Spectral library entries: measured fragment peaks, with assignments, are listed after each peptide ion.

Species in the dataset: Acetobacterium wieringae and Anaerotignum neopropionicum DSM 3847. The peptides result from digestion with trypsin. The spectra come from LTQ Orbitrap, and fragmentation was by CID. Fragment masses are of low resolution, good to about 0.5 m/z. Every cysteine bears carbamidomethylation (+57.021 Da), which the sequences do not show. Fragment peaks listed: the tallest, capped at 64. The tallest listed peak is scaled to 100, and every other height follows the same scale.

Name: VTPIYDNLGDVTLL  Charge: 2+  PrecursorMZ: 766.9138
<235.1, 8>
<331.4, 12>
<378.2, 5>
<411.2, 9> = b(4)
<430.3, 7>
<491.0, 8>
<544.3, 7>
<555.2, 8>
<562.2, 14>
<574.6, 7>
<584.5, 7>
<592.3, 10>
<601.3, 6>
<617.3, 16> = y(6)
<635.8, 11>
<638.2, 11>
<642.8, 5>
<657.8, 7>
<673.3, 14>
<681.5, 8>
<683.8, 5>
<685.4, 8>
<686.4, 8>
<692.4, 100>
<693.2, 7>
<701.2, 64>
<702.4, 8>
<713.3, 6>
<729.4, 7>
<730.2, 8> = y(7)
<732.5, 14>
<744.3, 11>
<747.5, 9>
<749.0, 12>
<754.5, 6>
<757.6, 11> = prec-H2O 2+
<788.5, 10>
<800.5, 18>
<844.3, 9> = y(8)
<901.9, 9>
<912.6, 9>
<916.2, 13> = b(8)
<959.4, 13> = y(9)
<970.6, 22>
<971.8, 7>
<980.6, 7>
<996.1, 6>
<1041.6, 27>
<1042.8, 9>
<1051.5, 7>
<1053.6, 9>
<1055.5, 20>
<1056.5, 6>
<1088.2, 26> = b(10)
<1122.4, 27> = y(10)
<1184.4, 7>
<1187.3, 39> = b(11)
<1187.9, 12>
<1201.3, 9>
<1270.5, 10> = b(12)-H2O
<1288.7, 32> = b(12)
<1299.8, 8>
<1300.6, 9>
<1301.5, 12>
Match probability: 0.99

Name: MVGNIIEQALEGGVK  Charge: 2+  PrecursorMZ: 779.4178
<357.3, 5>
<360.4, 18> = y(4)
<398.6, 4>
<421.3, 5>
<469.7, 5>
<470.4, 8>
<471.3, 5>
<489.4, 21> = y(5)
<498.1, 22> = b(5)-NH3
<499.2, 7> = b(5)-NH3 isotope
<512.1, 6>
<515.2, 13> = b(5)
<516.1, 4> = b(5) isotope
<527.1, 3>
<578.7, 4>
<582.3, 4>
<583.4, 7>
<602.5, 12> = y(6)
<611.2, 9> = b(6)-NH3
<628.2, 9> = b(6)
<635.7, 4>
<640.6, 3>
<655.1, 3>
<656.2, 5>
<664.5, 4> = y(13) 2+
<668.5, 4>
<673.5, 17> = y(7)
<687.6, 7>
<712.2, 4>
<740.3, 7> = b(7)-NH3
<741.6, 4>
<758.5, 3>
<770.8, 15>
<784.4, 4> = y(8)-NH3
<801.3, 20> = y(8)
<802.2, 10> = y(8) isotope
<867.9, 5>
<868.6, 6>
<885.4, 7> = b(8)
<912.2, 3>
<930.4, 74> = y(9)
<931.5, 6> = y(9) isotope
<938.4, 7> = b(9)-H2O
<940.1, 5>
<1043.5, 100> = y(10)
<1044.6, 26> = y(10) isotope
<1052.5, 5> = b(10)-NH3
<1060.2, 3>
<1069.0, 7>
<1069.8, 6>
<1122.6, 4>
<1156.5, 10> = y(11)
<1157.7, 5> = y(11) isotope
<1182.8, 6>
<1198.2, 18>
<1199.3, 5>
<1255.7, 4> = b(12)
<1270.6, 9> = y(12)
<1272.0, 3>
<1313.8, 4>
<1327.7, 9> = y(13)
<1328.9, 4>
<1411.7, 6> = b(14)
<1412.4, 4>
Match probability: 0.99

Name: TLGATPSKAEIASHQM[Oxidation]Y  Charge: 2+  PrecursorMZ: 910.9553
<382.3, 5>
<426.3, 6> = b(5)-H2O
<457.2, 6> = y(3)
<479.1, 6>
<495.3, 7>
<576.1, 7> = y(4)-H2O
<576.8, 6>
<596.6, 5>
<598.7, 4>
<599.6, 5>
<638.1, 5>
<681.3, 12> = y(5)
<708.3, 8>
<720.5, 6>
<729.0, 4>
<740.1, 7>
<743.7, 6>
<747.2, 22> = b(15) 2+
<752.4, 6> = y(6)
<756.3, 7> = b(8)
<771.6, 8>
<779.3, 10>
<788.7, 5>
<789.6, 6>
<795.1, 9> = y(15)-H2O 2+
<803.9, 16> = y(15) 2+
<804.5, 9>
<811.5, 16> = b(16)-H2O 2+
<813.7, 6>
<820.5, 15> = b(16) 2+
<826.9, 4>
<837.3, 4>
<866.3, 3>
<870.0, 10>
<874.1, 4>
<879.1, 100>
<884.7, 8>
<889.3, 12>
<893.7, 5>
<902.1, 8> = prec-H2O 2+
<957.4, 5>
<977.7, 6>
<994.6, 4>
<1047.1, 4>
<1070.4, 5>
<1075.6, 3>
<1087.9, 5>
<1122.5, 6> = b(12)-H2O
<1123.9, 8>
<1140.6, 16> = b(12)
<1227.9, 6>
<1269.1, 5>
<1287.5, 5>
<1313.8, 6>
<1346.9, 5>
<1347.6, 4> = b(14)-NH3
<1359.9, 4>
<1364.7, 9> = b(14)
<1365.8, 11>
<1377.7, 54> = y(12)
<1378.5, 4>
<1379.2, 10>
<1461.3, 4>
<1478.5, 7> = y(13)
Match probability: 0.99

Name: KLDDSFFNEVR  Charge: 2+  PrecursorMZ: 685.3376
<263.2, 12>
<274.3, 29>
<320.2, 11>
<322.3, 9>
<357.1, 12> = b(3)
<429.2, 9>
<472.4, 13> = b(4)
<500.2, 14> = y(4)-NH3
<517.5, 11>
<576.4, 22>
<579.1, 9>
<599.2, 11>
<601.5, 22>
<602.7, 11>
<604.6, 9>
<653.4, 13>
<656.2, 25>
<658.2, 9>
<664.4, 19> = y(5)
<666.7, 10>
<667.3, 27>
<668.0, 25>
<670.4, 10>
<676.1, 100> = prec-H2O 2+
<677.0, 37>
<707.6, 13>
<713.6, 71>
<714.4, 27>
<740.9, 24>
<746.6, 53>
<747.4, 31>
<748.4, 20>
<770.2, 28>
<770.8, 10>
<790.1, 9>
<811.4, 26> = y(6)
<812.9, 15>
<813.7, 13>
<825.6, 10>
<842.3, 37>
<856.5, 11>
<875.2, 40>
<875.9, 18>
<887.5, 14>
<898.5, 71> = y(7)
<899.4, 11> = y(7) isotope
<905.8, 23>
<908.0, 15>
<913.6, 10>
<955.5, 47>
<983.8, 12>
<1013.5, 43> = y(8)
<1014.4, 12> = y(8) isotope
<1050.4, 44>
<1068.3, 9>
<1069.7, 15>
<1070.5, 9>
<1090.5, 10>
<1096.5, 28> = b(9)
<1107.4, 45>
<1128.4, 63> = y(9)
<1129.5, 9> = y(9) isotope
<1195.6, 11> = b(10)
<1241.5, 42> = y(10)
Match probability: 0.99